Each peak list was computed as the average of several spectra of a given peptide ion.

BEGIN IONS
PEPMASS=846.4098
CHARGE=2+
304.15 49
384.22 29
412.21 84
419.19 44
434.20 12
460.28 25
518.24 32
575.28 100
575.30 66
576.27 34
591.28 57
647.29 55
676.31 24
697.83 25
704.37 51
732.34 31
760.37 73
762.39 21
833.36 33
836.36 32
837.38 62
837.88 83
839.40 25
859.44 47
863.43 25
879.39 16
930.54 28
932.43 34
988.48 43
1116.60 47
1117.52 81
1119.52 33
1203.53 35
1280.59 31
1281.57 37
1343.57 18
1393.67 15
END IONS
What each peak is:
m/z 304.15: y2
m/z 384.22: a4
m/z 412.21: b4
m/z 419.19: y3
m/z 518.24: y4
m/z 575.28: b5
m/z 576.27: b5 13C
m/z 647.29: y5
m/z 760.37: y6
m/z 833.36: b7
m/z 837.88: precursor-NH3²⁺
m/z 859.44: y7
m/z 932.43: b8
m/z 988.48: y8
m/z 1117.52: y9
m/z 1280.59: y10
m/z 1281.57: y10 13C
m/z 1393.67: y11
Best match: PSNLYEEVIEVDER (99%)
Calculated monoisotopic mass: 1690.8050 Da | Intensity explained: 59% | Bonds covered: 10 of 13 | Order not fixed by the main ion series: P1-N3, E13-R14

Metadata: Origin (species): Zea mays. The experiment used CID for fragmentation.